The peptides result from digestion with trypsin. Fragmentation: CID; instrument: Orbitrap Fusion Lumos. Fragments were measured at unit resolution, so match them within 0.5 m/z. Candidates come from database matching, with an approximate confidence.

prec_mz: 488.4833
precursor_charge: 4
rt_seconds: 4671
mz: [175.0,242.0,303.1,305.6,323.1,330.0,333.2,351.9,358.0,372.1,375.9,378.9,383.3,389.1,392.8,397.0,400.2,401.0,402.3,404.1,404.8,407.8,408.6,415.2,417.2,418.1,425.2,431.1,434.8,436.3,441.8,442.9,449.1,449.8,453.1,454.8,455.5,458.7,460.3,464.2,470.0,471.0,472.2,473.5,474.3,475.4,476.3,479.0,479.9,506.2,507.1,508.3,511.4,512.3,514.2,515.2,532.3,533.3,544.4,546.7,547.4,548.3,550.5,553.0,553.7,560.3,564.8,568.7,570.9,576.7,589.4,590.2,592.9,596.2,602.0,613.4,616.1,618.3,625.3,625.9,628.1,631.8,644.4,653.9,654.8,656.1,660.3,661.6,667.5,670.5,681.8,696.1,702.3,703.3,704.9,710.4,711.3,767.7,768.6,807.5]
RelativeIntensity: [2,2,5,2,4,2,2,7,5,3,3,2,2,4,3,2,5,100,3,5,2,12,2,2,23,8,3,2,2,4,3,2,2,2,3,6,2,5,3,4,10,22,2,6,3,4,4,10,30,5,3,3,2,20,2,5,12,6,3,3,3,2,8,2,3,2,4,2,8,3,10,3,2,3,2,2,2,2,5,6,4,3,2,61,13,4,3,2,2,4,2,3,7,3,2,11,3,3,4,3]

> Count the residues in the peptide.
Its length is 19 residues.

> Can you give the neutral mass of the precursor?
By the relation M = (m/z − 1.00728) × 4, M is 1949.904 Da.

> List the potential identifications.
* EGGGTELVGTVM(+15.99)TSNTPER	fairly high

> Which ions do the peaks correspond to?
  401.0 b9^2+
  653.9 y12^2+

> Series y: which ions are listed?
y12.

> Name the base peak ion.
Ion: b9^2+. m/z: 401.0. Corresponds to the first 9 residues (EGGGTELVG), charge 2+.